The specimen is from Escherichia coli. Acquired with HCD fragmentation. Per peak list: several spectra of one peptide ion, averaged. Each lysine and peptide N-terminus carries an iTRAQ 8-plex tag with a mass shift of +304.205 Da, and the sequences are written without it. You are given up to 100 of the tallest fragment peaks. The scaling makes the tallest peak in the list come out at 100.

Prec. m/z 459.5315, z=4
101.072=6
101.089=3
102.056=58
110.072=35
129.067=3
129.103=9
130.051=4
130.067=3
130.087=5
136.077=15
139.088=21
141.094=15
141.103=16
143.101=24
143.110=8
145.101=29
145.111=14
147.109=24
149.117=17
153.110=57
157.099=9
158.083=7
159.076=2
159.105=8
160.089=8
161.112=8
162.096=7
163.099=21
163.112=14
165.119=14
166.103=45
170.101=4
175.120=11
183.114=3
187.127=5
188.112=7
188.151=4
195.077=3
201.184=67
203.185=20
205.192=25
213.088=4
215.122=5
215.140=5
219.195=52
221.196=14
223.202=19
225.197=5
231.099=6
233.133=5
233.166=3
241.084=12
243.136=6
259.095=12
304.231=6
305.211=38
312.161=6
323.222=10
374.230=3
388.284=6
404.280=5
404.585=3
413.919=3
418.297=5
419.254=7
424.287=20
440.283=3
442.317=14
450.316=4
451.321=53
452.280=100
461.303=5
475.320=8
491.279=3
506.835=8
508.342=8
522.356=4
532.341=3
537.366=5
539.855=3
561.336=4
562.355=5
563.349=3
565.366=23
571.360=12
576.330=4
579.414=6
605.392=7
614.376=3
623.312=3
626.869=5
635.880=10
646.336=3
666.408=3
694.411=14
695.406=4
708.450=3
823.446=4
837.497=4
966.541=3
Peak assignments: y1 at 451.321 | y2++ at 442.317 | y3++ at 506.835 | y4++ at 571.360 | y5++ at 635.880 | b1 at 452.280 | b2 at 565.366 | b3 at 694.411 | b4 at 823.446 | y4-H2O++ at 562.355 | y5-H2O++ at 626.869 | a1 at 424.287 | a2 at 537.366 | a3 at 666.408 | immonium E at 102.056 | tag ion at 305.211 | b3 13C at 695.406
Sequence: FIEEEKK 99%
Formula: C63[13C]21H139N18[15N]3O23 | Intensity explained: 30% | Backbone bonds with an ion: 6 of 6 | Protein: Septum site-determining protein MinD (minD, P0AEZ3) | Organism: Escherichia coli